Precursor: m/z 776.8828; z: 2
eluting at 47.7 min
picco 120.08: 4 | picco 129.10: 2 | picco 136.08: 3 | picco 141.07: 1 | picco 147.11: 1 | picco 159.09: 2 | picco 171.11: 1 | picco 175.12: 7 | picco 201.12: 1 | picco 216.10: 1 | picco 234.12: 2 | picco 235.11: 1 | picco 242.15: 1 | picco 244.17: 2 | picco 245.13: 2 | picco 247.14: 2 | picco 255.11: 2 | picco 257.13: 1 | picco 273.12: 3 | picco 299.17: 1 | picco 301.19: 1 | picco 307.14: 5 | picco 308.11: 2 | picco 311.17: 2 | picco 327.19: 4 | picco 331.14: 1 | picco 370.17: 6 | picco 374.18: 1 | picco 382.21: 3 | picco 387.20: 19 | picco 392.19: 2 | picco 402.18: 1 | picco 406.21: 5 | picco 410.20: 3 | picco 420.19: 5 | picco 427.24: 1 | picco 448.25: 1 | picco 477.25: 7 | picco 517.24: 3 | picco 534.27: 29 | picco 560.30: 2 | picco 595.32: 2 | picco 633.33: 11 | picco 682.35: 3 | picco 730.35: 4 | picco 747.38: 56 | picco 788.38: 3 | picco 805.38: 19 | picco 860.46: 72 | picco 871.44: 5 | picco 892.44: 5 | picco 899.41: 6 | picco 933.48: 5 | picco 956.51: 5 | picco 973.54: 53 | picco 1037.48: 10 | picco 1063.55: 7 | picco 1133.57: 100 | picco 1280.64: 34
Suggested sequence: GTNFC(+57.02)LINVFPDR
Certainty: firm, 99%
Chemical formula: C69H105N19O20S
Error: +0.4 ppm
Intensity explained: 78%
Bond coverage: 9 of 12
From protein: Probable N-acetyl-gamma-glutamyl-phosphate reductase, chloroplastic (PPAR00522_LOCUS6612, A0A7S0URU5)
Position in protein: 320-332
Residues the ladder does not order: G1-N3, P11-D12
Matched peaks: immonium F 120.08; b2-18 141.07; y1 175.12; internal-TN 216.10; internal-FP 245.13; internal-VF 247.14; b3-18 255.11; b3 273.12; internal-FC(+57.02) 308.11; y3-17 370.17; y3 387.20; a4 392.19; b4-18 402.18; b4 420.19; y4-17 517.24; y4 534.27; y5 633.33; y6-17 730.35; y6 747.38; b7-18 788.38; y7 860.46; y8 973.54; y9 1133.57; y10 1280.64

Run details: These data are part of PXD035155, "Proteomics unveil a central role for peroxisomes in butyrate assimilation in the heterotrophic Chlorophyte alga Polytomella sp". Organism of origin: Polytomella sp. SAG 198.80. Digestion: trypsin. The instrument used was Q Exactive HF.